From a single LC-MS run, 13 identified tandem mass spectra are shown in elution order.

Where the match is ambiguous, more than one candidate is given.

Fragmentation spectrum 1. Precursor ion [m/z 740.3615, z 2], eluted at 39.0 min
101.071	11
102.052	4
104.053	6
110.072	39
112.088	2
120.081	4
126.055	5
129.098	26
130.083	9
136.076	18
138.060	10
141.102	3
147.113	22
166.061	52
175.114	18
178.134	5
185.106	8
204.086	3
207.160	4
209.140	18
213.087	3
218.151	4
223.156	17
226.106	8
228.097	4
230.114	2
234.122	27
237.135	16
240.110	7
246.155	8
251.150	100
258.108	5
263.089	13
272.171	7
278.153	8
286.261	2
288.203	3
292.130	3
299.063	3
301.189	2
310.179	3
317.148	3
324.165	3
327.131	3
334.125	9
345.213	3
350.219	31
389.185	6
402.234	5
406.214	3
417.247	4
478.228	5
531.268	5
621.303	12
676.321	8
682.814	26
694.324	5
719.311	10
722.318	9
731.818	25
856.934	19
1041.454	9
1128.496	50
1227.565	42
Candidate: IHVSYQESQQMK as its M+2 isotope
Est. probability: 99%
Matched intensity: 56%
Backbone bonds with an ion: 8 of 11
Residues whose order the peaks leave open: Y5-E7, S8-Q9
Assigned peaks: y1 at 147.113, y2 at 278.153, y3 at 406.214, y5 at 621.303, y8 at 1041.454, y9 at 1128.496, y10 at 1227.565, y11^2+ at 682.814, b2 at 251.150, b3 at 350.219, y3-NH3 at 389.185, a2 at 223.156, internal HV-CO at 209.140, internal QE-CO at 230.114, internal HV at 237.135, internal QE at 258.108, internal YQ at 292.130, internal HVS at 324.165, internal VSYQ at 478.228, Q immonium at 101.071, M immonium at 104.053, H immonium at 110.072, Y immonium at 136.076

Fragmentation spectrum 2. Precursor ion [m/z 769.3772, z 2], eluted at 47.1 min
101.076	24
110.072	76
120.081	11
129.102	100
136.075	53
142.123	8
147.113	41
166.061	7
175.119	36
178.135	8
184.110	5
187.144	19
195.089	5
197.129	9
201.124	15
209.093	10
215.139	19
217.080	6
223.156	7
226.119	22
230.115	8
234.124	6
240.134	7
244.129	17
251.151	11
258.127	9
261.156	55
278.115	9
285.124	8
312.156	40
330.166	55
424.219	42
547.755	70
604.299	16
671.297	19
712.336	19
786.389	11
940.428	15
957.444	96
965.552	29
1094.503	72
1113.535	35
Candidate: ITDIHGNSFQYNK as its M+1 isotope
Est. probability: 99%
Matched intensity: 78%
Backbone bonds with an ion: 8 of 12
Residues whose order the peaks leave open: G6-Q10
Assigned peaks: y1 at 147.113, y2 at 261.156, y3 at 424.219, y8 at 957.444, y9 at 1094.503, y9^2+ at 547.755, y10^2+ at 604.299, y12^2+ at 712.336, b2 at 215.139, b3 at 330.166, b10 at 1113.535, y1-H2O at 129.102, y2-NH3 at 244.129, b2-H2O at 197.129, b3-H2O at 312.156, a2 at 187.144, internal HG at 195.089, internal TD at 217.080, internal IH-CO at 223.156, internal IH at 251.151, internal YN at 278.115, H immonium at 110.072, F immonium at 120.081, Y immonium at 136.075

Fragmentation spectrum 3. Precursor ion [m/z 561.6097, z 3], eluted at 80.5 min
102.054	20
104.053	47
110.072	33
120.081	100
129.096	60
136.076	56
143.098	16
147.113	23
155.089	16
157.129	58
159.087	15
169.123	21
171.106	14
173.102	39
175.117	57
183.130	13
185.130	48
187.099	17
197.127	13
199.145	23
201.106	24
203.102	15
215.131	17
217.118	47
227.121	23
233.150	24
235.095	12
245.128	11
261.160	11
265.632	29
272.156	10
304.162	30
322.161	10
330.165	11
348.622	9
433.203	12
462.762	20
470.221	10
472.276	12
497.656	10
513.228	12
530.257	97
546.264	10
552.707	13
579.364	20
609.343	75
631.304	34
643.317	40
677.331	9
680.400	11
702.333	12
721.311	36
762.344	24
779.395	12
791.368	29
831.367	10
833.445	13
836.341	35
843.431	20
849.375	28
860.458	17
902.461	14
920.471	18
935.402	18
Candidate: KFLEDSLSMTPEER as its M+1 isotope
Est. probability: 99%
Matched intensity: 33%
Backbone bonds with an ion: 7 of 13
Residues whose order the peaks leave open: K1-L7
Assigned peaks: y1 at 175.117, y2 at 304.162, y3 at 433.203, y4 at 530.257, y4^2+ at 265.632, y5 at 631.304, y6 at 762.344, y7 at 849.375, b7 at 833.445, b8 at 920.471, y4-NH3 at 513.228, y7-H2O at 831.367, b8-H2O at 902.461, E immonium at 102.054, M immonium at 104.053, F immonium at 120.081

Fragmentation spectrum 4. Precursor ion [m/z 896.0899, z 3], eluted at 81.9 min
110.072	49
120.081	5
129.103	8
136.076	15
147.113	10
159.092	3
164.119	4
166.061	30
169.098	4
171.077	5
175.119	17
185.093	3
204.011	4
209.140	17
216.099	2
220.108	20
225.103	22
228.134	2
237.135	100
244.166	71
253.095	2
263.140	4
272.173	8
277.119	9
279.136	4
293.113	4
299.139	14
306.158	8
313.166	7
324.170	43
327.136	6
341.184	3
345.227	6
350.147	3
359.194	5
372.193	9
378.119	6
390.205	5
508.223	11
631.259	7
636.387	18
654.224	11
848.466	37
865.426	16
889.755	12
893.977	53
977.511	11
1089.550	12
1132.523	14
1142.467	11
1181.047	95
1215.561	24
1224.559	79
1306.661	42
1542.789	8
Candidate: VHSPSGAVEEC[Methylthio]HVSELEPDKYAVR as its M+2 isotope
Est. probability: 90%
Matched intensity: 63%
Backbone bonds with an ion: 10 of 23
Residues whose order the peaks leave open: V1-H2, S5-C11, H12-V13, S14-L16, P18-D19, K20-Y21, A22-V23
Assigned peaks: y1 at 175.119, y3 at 345.227, y5 at 636.387, y7 at 848.466, y8 at 977.511, y11 at 1306.661, y13 at 1542.789, y20^2+ at 1132.523, y21^2+ at 1181.047, y22^2+ at 1224.559, b2 at 237.135, b3 at 324.170, b11 at 1142.467, y22-H2O^2+ at 1215.561, b3-H2O at 306.158, b8-H2O^2+ at 359.194, b12-H2O^2+ at 631.259, a2 at 209.140, p-NH3^3+ at 889.755, internal SP at 185.093, internal SGA at 216.099, internal GAV at 228.134, internal PDK at 341.184, H immonium at 110.072, Y immonium at 136.076

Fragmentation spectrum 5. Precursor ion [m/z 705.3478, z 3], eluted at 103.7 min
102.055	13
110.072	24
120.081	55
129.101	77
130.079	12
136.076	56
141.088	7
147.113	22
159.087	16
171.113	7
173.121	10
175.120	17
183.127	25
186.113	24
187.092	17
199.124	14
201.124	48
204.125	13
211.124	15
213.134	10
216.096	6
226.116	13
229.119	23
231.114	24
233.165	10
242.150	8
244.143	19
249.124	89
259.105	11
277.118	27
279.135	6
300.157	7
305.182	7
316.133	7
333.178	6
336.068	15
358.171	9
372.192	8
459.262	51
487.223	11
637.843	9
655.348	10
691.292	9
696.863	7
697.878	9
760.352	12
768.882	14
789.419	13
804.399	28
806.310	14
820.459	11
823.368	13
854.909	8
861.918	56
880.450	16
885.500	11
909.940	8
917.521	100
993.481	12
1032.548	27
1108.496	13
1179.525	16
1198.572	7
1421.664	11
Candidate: EFIDAC[Methylthio]LNKDPTFRPTAK as its M+2 isotope
Est. probability: 99%
Matched intensity: 56%
Backbone bonds with an ion: 9 of 17
Residues whose order the peaks leave open: E1-F2, C6-L7, N8-K9, T12-A17
Assigned peaks: y1 at 147.113, y7 at 820.459, y8 at 917.521, y8^2+ at 459.262, y9 at 1032.548, y11^2+ at 637.843, y13^2+ at 768.882, y14^2+ at 804.399, y15^2+ at 861.918, b2 at 277.118, y1-H2O at 129.101, y2-NH3 at 201.124, y16-NH3^2+ at 909.940, b2-H2O at 259.105, b3-H2O at 372.192, b4-H2O at 487.223, a1 at 102.055, a2 at 249.124, internal ID at 229.119, internal IDA at 300.157, internal DAC[Methylthio] at 336.068, internal NKD at 358.171, F immonium at 120.081

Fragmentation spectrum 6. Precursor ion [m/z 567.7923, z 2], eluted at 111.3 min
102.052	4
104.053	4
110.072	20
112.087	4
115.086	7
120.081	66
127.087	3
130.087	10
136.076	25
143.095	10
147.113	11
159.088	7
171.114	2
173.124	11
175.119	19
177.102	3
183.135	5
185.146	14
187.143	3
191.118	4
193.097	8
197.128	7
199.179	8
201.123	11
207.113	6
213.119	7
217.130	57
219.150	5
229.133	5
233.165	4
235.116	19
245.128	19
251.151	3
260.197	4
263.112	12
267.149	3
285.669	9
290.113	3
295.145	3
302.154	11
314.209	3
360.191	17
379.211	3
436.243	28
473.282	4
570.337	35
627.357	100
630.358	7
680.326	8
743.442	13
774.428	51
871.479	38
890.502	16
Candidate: FDPFGPLGAGR as its M+1 isotope
Est. probability: 99%
Matched intensity: 49%
Backbone bonds with an ion: 6 of 10
Residues whose order the peaks leave open: F1-D2, L7-G10
Assigned peaks: y1 at 175.119, y5 at 473.282, y6 at 570.337, y6^2+ at 285.669, y7 at 627.357, y8 at 774.428, y9 at 871.479, y9^2+ at 436.243, internal LG at 171.114, internal PF at 245.128, R-NH3 immonium at 112.087, F immonium at 120.081

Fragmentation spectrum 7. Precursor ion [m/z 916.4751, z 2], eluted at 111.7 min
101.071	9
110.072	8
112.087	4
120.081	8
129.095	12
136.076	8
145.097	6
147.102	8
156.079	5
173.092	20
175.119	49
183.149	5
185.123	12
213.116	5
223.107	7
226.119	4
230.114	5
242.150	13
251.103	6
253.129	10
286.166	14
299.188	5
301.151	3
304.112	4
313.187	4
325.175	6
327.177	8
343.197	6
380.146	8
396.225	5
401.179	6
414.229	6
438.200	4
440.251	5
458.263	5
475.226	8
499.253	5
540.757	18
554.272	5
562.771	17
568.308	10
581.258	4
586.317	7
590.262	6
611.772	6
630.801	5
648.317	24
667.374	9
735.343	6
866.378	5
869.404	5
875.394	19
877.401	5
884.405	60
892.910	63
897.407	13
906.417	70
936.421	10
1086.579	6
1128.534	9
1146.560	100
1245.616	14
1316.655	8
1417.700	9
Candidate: TALQTAVPLSNSPWMSK as its M+1 isotope
Est. probability: 99%
Matched intensity: 32%
Backbone bonds with an ion: 8 of 16
Residues whose order the peaks leave open: T1-A2, L3-Q4, P8-L9, S10-N11, P13-K17
Assigned peaks: y5 at 648.317, y6 at 735.343, y8 at 936.421, y10 at 1146.560, y11 at 1245.616, y12 at 1316.655, y13 at 1417.700, b2 at 173.092, b4 at 414.229, b6 at 586.317, y10-H2O at 1128.534, b4-H2O at 396.225, b6-H2O at 568.308, b7-H2O at 667.374, a2 at 145.097, internal QTA at 301.151, internal ALQ at 313.187, internal LQT at 343.197, Q immonium at 101.071

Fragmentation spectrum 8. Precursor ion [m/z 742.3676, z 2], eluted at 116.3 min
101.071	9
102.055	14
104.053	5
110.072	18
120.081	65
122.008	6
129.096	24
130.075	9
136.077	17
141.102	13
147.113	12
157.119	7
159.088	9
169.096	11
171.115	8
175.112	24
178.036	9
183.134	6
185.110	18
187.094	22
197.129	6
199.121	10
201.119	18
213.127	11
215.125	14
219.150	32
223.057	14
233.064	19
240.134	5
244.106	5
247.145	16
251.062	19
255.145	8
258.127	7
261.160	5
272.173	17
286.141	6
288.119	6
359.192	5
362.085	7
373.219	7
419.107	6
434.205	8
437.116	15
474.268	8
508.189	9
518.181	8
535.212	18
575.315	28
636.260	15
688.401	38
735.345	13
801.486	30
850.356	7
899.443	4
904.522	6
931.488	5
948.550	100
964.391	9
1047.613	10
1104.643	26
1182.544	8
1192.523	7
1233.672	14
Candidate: C[Methylthio]TEGVFLLTTTPR
Est. probability: 99%
Matched intensity: 52%
Backbone bonds with an ion: 10 of 12
Residues whose order the peaks leave open: C1-T2, P12-R13
Assigned peaks: y2 at 272.173, y3 at 373.219, y4 at 474.268, y5 at 575.315, y6 at 688.401, y7 at 801.486, y8 at 948.550, y9 at 1047.613, y10 at 1104.643, y11 at 1233.672, b4 at 437.116, y2-NH3 at 255.145, b3-H2O at 362.085, b4-H2O at 419.107, b5-H2O at 518.181, a1 at 122.008, a2 at 223.057, internal VF-CO at 219.150, internal VF at 247.145, internal FL at 261.160, internal EGV at 286.141, internal TEG at 288.119, E immonium at 102.055, F immonium at 120.081

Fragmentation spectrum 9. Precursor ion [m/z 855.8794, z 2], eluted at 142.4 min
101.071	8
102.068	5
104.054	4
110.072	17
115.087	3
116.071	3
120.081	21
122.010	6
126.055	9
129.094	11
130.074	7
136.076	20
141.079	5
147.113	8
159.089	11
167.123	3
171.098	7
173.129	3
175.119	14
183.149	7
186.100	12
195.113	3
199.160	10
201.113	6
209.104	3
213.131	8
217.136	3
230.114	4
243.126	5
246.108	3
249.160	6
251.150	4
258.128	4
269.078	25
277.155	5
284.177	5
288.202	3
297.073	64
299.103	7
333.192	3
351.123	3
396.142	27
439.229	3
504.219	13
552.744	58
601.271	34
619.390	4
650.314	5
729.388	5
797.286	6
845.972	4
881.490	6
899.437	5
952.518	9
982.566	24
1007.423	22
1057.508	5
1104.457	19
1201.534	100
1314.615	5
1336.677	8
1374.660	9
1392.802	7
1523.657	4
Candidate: C[Methylthio]FVLPPPLGTEEC[Methylthio]GR as its M+1 isotope
Est. probability: 99%
Matched intensity: 54%
Backbone bonds with an ion: 7 of 14
Residues whose order the peaks leave open: C1-F2, P7-L8, G9-G14
Assigned peaks: y1 at 175.119, y7 at 797.286, y9 at 1007.423, y9^2+ at 504.219, y10^2+ at 552.744, y11 at 1201.534, y11^2+ at 601.271, y12 at 1314.615, b2 at 297.073, b3 at 396.142, a1 at 122.010, a2 at 269.078, internal PP at 195.113, F immonium at 120.081

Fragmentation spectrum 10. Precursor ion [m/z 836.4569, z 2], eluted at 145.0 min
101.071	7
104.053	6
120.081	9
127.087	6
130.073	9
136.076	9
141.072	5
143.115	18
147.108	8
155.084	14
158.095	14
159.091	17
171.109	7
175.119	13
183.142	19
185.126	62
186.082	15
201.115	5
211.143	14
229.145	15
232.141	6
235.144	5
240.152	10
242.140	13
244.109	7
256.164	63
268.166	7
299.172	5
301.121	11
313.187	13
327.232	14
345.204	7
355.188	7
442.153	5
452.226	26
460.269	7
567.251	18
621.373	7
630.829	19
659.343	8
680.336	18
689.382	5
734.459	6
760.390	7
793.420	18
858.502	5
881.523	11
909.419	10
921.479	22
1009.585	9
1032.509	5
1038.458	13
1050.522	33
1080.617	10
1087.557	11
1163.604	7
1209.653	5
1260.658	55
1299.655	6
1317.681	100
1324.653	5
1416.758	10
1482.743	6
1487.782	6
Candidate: LAAVGPIEQLLDYNR
Est. probability: 99%
Matched intensity: 59%
Backbone bonds with an ion: 12 of 14
Residues whose order the peaks leave open: L1-A2, Y13-N14
Assigned peaks: y1 at 175.119, y3 at 452.226, y4 at 567.251, y5 at 680.336, y6 at 793.420, y7 at 921.479, y8 at 1050.522, y9 at 1163.604, y10 at 1260.658, y10^2+ at 630.829, y11 at 1317.681, y11^2+ at 659.343, y12 at 1416.758, y13 at 1487.782, b2 at 185.126, b3 at 256.164, y1-NH3 at 158.095, y8-H2O at 1032.509, internal PI at 211.143, internal GPI at 268.166, internal AAVG at 299.172, Q immonium at 101.071, Y immonium at 136.076

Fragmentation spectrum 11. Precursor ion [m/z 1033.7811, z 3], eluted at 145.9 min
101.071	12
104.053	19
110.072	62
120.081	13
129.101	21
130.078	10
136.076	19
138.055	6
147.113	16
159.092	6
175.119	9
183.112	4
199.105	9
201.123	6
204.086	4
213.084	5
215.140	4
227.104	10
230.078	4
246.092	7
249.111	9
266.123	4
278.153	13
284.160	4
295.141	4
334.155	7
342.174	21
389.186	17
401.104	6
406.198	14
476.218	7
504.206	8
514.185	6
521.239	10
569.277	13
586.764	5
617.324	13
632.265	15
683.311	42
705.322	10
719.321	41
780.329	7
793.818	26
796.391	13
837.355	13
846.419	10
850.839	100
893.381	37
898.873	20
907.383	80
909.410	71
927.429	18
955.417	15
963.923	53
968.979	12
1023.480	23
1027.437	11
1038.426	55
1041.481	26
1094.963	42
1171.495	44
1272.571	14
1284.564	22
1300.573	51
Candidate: NARPEDLMNMQHC[Methylthio]NLLC[Methylthio]LPENYQMK as its M+2 isotope
Est. probability: 98%
Matched intensity: 79%
Backbone bonds with an ion: 16 of 24
Residues whose order the peaks leave open: N1-D6, P19-N21, Y22-Q23
Assigned peaks: y1 at 147.113, y2 at 278.153, y4 at 569.277, y7 at 909.410, y9 at 1171.495, y10 at 1284.564, b6 at 683.311, b7 at 796.391, b8 at 927.429, b9 at 1041.481, b9^2+ at 521.239, b10^2+ at 586.764, b11 at 1300.573, b12^2+ at 719.321, b13^2+ at 793.818, b14^2+ at 850.839, b15^2+ at 907.383, b16^2+ at 963.923, b17^2+ at 1038.426, b18^2+ at 1094.963, y1-H2O at 129.101, y3-NH3 at 389.186, b9-H2O at 1023.480, b15-NH3^2+ at 898.873, b16-NH3^2+ at 955.417, p-NH3^3+ at 1027.437, internal PE at 227.104, internal MN at 246.092, internal QH at 266.123, internal HC[Methylthio]N at 401.104, internal PENY at 504.206, internal PENYQ at 632.265, Q immonium at 101.071, M immonium at 104.053, H immonium at 110.072, Y immonium at 136.076

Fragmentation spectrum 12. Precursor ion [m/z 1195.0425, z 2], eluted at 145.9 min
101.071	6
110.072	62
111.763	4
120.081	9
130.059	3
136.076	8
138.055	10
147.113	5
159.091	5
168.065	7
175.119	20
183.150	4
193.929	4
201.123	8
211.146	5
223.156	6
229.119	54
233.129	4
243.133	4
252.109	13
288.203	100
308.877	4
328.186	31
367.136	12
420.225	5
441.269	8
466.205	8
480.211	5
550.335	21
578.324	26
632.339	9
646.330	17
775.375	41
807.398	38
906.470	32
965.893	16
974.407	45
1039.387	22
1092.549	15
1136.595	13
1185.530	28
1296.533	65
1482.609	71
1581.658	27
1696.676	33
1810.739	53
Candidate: VEVLHNDVWGTVC[Methylthio]DEGWDLR as its M+1 isotope
Est. probability: 99%
Matched intensity: 85%
Backbone bonds with an ion: 12 of 19
Residues whose order the peaks leave open: V1-E2, N6-D7, G10-V12, C13-D14, G16-D18
Assigned peaks: y1 at 175.119, y2 at 288.203, y5 at 646.330, y6 at 775.375, y8 at 1039.387, y11 at 1296.533, y12 at 1482.609, y13 at 1581.658, y15 at 1810.739, y16^2+ at 974.407, b2 at 229.119, b3 at 328.186, b4 at 441.269, b5 at 578.324, b7 at 807.398, b8 at 906.470, b9 at 1092.549, y16-NH3^2+ at 965.893, a2 at 201.123, a5 at 550.335, p-H2O^2+ at 1185.530, internal HN at 252.109, internal HND at 367.136, internal HNDV at 466.205, H immonium at 110.072, W immonium at 159.091

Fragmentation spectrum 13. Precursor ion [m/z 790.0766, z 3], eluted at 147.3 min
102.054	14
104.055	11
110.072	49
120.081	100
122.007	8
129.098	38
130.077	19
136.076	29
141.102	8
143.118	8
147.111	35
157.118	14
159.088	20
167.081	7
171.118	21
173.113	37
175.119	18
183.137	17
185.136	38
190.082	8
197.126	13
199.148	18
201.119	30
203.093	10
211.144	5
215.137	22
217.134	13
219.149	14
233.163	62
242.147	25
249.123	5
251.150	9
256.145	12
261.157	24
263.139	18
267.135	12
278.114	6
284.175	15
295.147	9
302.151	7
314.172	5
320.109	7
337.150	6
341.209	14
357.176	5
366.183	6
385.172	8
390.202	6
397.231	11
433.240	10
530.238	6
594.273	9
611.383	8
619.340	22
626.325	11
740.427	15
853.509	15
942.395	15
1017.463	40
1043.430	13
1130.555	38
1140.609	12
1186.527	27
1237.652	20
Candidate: FVELHFDELPSAELETILHK as its M+1 isotope
Est. probability: 90%
Matched intensity: 33%
Backbone bonds with an ion: 8 of 19
Residues whose order the peaks leave open: F1-H5, F6-E8, S11-E13, T16-H19
Assigned peaks: y1 at 147.111, y5 at 611.383, y6 at 740.427, y7 at 853.509, y10 at 1140.609, y11^2+ at 619.340, b5 at 626.325, b8 at 1017.463, b9 at 1130.555, a2 at 219.149, internal AEL at 314.172, internal PSAE at 385.172, E immonium at 102.054, H immonium at 110.072, F immonium at 120.081

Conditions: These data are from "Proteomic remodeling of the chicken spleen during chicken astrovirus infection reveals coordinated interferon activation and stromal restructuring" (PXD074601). Origin (species): Gallus gallus. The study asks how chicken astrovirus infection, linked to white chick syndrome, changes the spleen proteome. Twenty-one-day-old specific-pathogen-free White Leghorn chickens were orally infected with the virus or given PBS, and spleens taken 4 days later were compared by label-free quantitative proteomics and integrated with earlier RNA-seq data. Sample conditions: strain: specific-pathogen-free White Leghorn; material: spleen; time: 4 days post-infection. Digestion: trypsin. The experiment used Q Exactive as its mass spectrometer.